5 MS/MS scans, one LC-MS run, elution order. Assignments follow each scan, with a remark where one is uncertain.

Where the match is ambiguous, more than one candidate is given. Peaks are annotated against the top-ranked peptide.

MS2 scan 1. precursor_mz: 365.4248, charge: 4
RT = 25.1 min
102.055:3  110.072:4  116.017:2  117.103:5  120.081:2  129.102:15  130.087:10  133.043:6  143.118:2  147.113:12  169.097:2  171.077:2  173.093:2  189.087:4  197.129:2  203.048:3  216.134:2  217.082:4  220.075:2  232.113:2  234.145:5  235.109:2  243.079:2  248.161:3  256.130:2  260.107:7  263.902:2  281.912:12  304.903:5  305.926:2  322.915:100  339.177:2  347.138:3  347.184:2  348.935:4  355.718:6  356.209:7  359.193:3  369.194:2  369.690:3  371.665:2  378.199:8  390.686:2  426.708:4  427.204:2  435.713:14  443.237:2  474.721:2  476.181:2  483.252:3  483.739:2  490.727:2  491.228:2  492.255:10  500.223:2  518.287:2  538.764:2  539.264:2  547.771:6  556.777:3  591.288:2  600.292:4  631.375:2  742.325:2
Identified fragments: 147.11 -> y1; 234.15 -> y2; 378.20 -> y6^2; 435.71 -> y7^2; 492.26 -> y8^2; 556.78 -> y9^2; 600.29 -> y10^2; 260.11 -> b2; 347.14 -> b3; 476.18 -> b4; 129.10 -> y1-H2O; 130.09 -> y1-NH3; 216.13 -> y2-H2O; 369.19 -> y6-H2O^2; 369.69 -> y6-NH3^2; 426.71 -> y7-H2O^2; 427.20 -> y7-NH3^2; 483.25 -> y8-H2O^2; 483.74 -> y8-NH3^2; 547.77 -> y9-H2O^2; 591.29 -> y10-H2O^2; 232.11 -> a2; 500.22 -> DNNR internal; 102.06 -> immonium E; 110.07 -> immonium H; 133.04 -> immonium C(cam)
First choice: VC[Carbamidomethyl]SELDNNRHSK [confident]
Calculated monoisotopic mass: 1457.6681 Da
Protein: Epidermal growth factor receptor substrate 15 (EPS15, P42566)
Organism: Homo sapiens

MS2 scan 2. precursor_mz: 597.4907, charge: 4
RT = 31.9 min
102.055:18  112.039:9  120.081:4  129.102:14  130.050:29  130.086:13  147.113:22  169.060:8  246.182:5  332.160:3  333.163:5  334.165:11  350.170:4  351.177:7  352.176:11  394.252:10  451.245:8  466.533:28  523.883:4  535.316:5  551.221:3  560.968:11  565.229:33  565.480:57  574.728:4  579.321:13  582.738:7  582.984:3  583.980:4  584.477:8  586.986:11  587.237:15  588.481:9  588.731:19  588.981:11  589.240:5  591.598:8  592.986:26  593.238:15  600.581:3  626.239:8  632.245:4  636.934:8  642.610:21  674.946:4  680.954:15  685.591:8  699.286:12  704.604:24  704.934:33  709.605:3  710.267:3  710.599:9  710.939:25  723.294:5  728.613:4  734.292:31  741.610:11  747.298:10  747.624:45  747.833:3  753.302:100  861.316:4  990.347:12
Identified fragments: 147.11 -> y1; 699.29 -> y11^2; 466.53 -> y11^3; 523.88 -> y13^3; 642.61 -> y16^3; 680.95 -> y17^3; 734.29 -> y18^3; 753.30 -> y19^3; 565.23 -> y19^4; 130.05 -> b1; 990.35 -> b9; 747.62 -> b19^3; 129.10 -> y1-H2O; 130.09 -> y1-NH3; 169.06 -> b2-H2O; 102.06 -> a1; 592.99 -> parent-H2O^4; 593.24 -> parent-NH3^4; 565.48 -> y19^4 M+1
First choice: [Acetyl]-SGC[Carbamidomethyl]DAREGDC[Carbamidomethyl]C[Carbamidomethyl]SRRC[Carbamidomethyl]GAQDK [fairly confident]
Calculated monoisotopic mass: 2385.9267 Da
Protein: Methylthioribulose-1-phosphate dehydratase (APIP, Q96GX9)
Organism: Homo sapiens

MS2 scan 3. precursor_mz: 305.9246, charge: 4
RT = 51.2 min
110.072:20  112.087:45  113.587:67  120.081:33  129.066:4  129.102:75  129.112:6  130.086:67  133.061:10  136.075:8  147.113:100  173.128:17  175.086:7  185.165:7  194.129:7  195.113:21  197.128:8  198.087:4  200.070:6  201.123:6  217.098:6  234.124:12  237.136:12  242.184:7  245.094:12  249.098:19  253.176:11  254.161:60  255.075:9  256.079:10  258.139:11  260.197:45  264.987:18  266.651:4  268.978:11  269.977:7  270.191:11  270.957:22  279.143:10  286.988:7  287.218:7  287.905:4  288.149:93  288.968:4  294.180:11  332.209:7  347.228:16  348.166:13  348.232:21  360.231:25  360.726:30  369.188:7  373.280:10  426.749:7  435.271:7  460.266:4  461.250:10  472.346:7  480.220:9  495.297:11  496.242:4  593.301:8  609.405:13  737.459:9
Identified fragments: 147.11 -> y1; 260.20 -> y2; 373.28 -> y3; 472.35 -> y4; 609.41 -> y5; 737.46 -> y6; 426.75 -> y7^2; 254.16 -> b2; 369.19 -> b3; 129.10 -> y1-H2O; 130.09 -> y1-NH3; 242.18 -> y2-H2O; 360.73 -> y6-NH3^2; 237.14 -> b2-NH3; 129.11 -> a1; 480.22 -> N[Deamidated]QHV internal; 110.07 -> immonium H; 112.09 -> immonium R-NH3
First choice: RPDN[Deamidated]QHVILK [leaning]; or RPDNQ[Deamidated]HVILK [doubtful]
The doubt is over which residue is modified.
Protein: Mucin-2 (MUC2, Q02817)
Organism: Homo sapiens

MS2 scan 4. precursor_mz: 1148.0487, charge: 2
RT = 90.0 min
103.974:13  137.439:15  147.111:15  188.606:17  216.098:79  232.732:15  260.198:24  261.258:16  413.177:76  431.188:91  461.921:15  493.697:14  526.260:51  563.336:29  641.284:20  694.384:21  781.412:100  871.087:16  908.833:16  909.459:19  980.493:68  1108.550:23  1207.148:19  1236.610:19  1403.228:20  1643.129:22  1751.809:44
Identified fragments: 147.11 -> y1; 260.20 -> y2; 563.34 -> y5; 694.38 -> y6; 781.41 -> y7; 909.46 -> y8; 980.49 -> y9; 1108.55 -> y10; 1236.61 -> y11; 1751.81 -> y16; 216.10 -> b2; 431.19 -> b4; 413.18 -> b4-H2O; 526.26 -> b5-H2O; 641.28 -> b6-NH3
First choice: NTNTINN[Deamidated]GTQQQAQSMTTTIK [fairly confident]; or NTNTINNGTQ[Deamidated]QQAQSMTTTIK [doubtful]; or NTNTIN[Deamidated]NGTQQQAQSMTTTIK [doubtful]
The doubt is over which residue is modified.
Calculated monoisotopic mass: 2294.0809 Da
Protein: Probable ATP-dependent RNA helicase DDX6 (DDX6, P26196)
Organism: Homo sapiens

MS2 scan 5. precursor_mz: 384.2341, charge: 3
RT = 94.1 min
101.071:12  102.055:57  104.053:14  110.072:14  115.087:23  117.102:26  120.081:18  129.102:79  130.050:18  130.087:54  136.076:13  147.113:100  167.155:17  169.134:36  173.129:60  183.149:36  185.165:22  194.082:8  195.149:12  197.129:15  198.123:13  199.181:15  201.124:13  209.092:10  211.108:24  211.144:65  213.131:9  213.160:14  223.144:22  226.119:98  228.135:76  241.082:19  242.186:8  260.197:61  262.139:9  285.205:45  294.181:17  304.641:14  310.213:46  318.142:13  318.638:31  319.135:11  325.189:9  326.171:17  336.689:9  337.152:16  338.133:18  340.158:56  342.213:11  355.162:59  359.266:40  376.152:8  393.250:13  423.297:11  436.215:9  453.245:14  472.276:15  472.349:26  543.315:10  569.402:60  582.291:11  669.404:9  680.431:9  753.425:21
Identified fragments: 147.11 -> y1; 260.20 -> y2; 359.27 -> y3; 472.35 -> y4; 569.40 -> y5; 285.21 -> y5^2; 228.14 -> b2; 325.19 -> b3; 453.25 -> b4; 582.29 -> b5; 129.10 -> y1-H2O; 130.09 -> y1-NH3; 242.19 -> y2-H2O; 680.43 -> y6-H2O; 211.11 -> b2-NH3; 436.22 -> b4-NH3; 310.21 -> PLV internal; 337.15 -> PQE-H2O internal; 355.16 -> PQE internal; 423.30 -> PLVL internal; 101.07 -> immonium Q; 102.06 -> immonium E
First choice: VQPQEPLVLK [confident]
Calculated monoisotopic mass: 1149.6758 Da
Protein: Kunitz-type protease inhibitor 1 (SPINT1, O43278)
Organism: Homo sapiens

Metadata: Species sampled: Homo sapiens. The peptides result from digestion with trypsin. Fragmentation method: HCD.